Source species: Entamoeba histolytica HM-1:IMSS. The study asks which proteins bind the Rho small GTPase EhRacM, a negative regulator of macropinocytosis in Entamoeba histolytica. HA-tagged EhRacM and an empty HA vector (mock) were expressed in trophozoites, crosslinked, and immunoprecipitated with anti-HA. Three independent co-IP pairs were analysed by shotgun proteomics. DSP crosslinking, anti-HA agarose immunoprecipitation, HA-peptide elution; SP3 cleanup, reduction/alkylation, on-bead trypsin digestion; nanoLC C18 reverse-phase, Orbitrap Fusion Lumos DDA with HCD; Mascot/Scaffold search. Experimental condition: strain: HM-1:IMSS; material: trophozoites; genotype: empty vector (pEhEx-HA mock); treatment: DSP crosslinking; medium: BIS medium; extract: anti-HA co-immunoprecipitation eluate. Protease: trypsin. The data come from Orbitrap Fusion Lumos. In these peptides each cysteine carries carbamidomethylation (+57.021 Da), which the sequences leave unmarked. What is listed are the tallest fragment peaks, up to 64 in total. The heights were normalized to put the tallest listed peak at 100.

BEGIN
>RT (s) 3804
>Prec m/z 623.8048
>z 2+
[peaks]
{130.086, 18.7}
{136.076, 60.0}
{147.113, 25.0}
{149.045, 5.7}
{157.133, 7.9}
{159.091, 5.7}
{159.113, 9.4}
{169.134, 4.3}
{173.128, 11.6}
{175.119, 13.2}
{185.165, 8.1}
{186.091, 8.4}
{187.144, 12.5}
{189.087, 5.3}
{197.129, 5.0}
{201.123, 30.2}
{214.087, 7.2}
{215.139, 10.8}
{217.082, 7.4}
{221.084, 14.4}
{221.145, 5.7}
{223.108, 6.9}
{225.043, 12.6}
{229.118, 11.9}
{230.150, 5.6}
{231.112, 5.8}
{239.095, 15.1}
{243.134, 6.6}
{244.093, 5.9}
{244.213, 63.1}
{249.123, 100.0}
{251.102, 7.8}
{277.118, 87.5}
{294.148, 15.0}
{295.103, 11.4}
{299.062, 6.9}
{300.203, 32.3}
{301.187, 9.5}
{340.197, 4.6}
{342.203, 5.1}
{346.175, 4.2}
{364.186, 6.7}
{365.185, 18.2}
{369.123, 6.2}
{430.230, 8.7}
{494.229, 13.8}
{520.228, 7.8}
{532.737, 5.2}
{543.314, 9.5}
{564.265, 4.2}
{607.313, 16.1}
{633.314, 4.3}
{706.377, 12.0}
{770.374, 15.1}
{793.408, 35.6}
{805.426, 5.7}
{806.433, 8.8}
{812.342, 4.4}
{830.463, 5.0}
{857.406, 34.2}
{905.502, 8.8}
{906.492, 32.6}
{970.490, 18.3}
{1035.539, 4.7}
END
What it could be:
- FEISYLEAM[Oxidation]K: 0.99
Mods: oxidation on M9; Elemental formula: C57H87N11O18S; Calculated mass: 1245.5951 Da; Error: -0.1 ppm; Cleavages seen: 8 of 9; Source protein: Variant sh3 domain containing protein (EHI_110690, C4LUB6); Organism: Entamoeba histolytica; Neutral mass: 1245.595 Da; Order taken from the database: F1-E2
Ion assignments: 130.086 y1-17, 136.076 imm Y, 147.113 y1, 173.128 int. IS-28, 201.123 int. IS, 215.139 int. EI-28, 223.108 int. SY-28, 230.150 y2-64, 243.134 int. EI, 249.123 a2, 251.102 int. SY, 277.118 b2, 294.148 y2, 301.187 y3-64, 346.175 int. ISY-18, 364.186 int. ISY, 365.185 y3, 430.230 y4-64, 494.229 y4, 543.314 y5-64, 607.313 y5, 706.377 y6-64, 770.374 y6, 793.408 y7-64, 857.406 y7, 906.492 y8-64, 970.490 y8, 1035.539 y9-64